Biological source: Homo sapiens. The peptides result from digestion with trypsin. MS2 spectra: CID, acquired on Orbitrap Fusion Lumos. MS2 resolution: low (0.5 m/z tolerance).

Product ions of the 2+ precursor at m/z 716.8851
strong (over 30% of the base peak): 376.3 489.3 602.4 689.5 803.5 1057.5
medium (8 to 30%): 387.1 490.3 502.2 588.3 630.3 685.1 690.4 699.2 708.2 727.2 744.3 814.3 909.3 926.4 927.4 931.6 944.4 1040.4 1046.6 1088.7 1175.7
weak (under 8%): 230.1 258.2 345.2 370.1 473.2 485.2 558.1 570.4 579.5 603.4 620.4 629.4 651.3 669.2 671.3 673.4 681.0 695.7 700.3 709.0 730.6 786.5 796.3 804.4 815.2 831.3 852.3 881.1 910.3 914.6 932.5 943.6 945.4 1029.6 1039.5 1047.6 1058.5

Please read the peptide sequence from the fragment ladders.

Precursor m/z 716.8851, charge 2+, neutral mass 1431.756 Da.

For the y series, read from the C-terminus and start from water plus a proton (19.018):
y1 376.3: +357.3 = K(+229.16)
y2 489.3: +113.0 = L/I
y3 602.4: +113.1 = L/I
y4 689.5: +87.1 = S
y5 803.5: +114.0 = N
y6 931.6: +128.1 = Q
y7 1046.6: +115.0 = D
y8 1175.7: +129.1 = E
Step from the final y ion to the whole peptide (MH+): 257.1 = possibly A + W, or C(+57.02) + P, or E + Q, or R + T

From the N-terminus, the b series, with one proton (1.007) as its origin:
b2 258.2: +257.2 = possibly A + W, or C(+57.02) + P, or E + Q, or R + T
b3 387.1: +128.9 = E
b4 502.2: +115.1 = D
b5 630.3: +128.1 = Q
b6 744.3: +114.0 = N
b7 831.3: +87.0 = S
b8 944.4: +113.1 = L/I
b9 1057.5: +113.1 = L/I
From: last b ion; to: whole peptide (MH+ - H2O); difference: 357.3 = K(+229.16)

Result: [gap 257.2]EDQNSLLK(tmt), incomplete where a mass is shown. Mass does not tell L from I, so L stands for either.

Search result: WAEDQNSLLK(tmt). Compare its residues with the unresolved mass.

Gap 257.2 -> WA (257.116)
Its calculated mass is 1431.756 Da, and the precursor gives 1431.756.

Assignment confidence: 0.99
Explained peaks:
y1 +K(tmt)	376.3
y2 +L	489.3
y3 +L	602.4
y4 +S	689.5
y5 +N	803.5
y6 +Q	931.6
y7 +D	1046.6
y8 +E	1175.7
y8++	588.3
b2 +WA	258.2
b3 +E	387.1
b4 +D	502.2
b5 +Q	630.3
b6 +N	744.3
b7 +S	831.3
b8 +L	944.4
b9 +L	1057.5
y5-NH3	786.5
y6-NH3	914.6
b6-NH3	727.2
b7-NH3	814.3
b8-H2O	926.4
b8-NH3	927.4
b9-H2O	1039.5
b9-NH3	1040.4
a2	230.1
prec-H2O++	708.2
y2 13C	490.3
y3 13C	603.4
y4 13C	690.4
y5 13C	804.4
b7-NH3 13C	815.2
y6 13C	932.5
b8 13C	945.4
y7 13C	1047.6
b9 13C	1058.5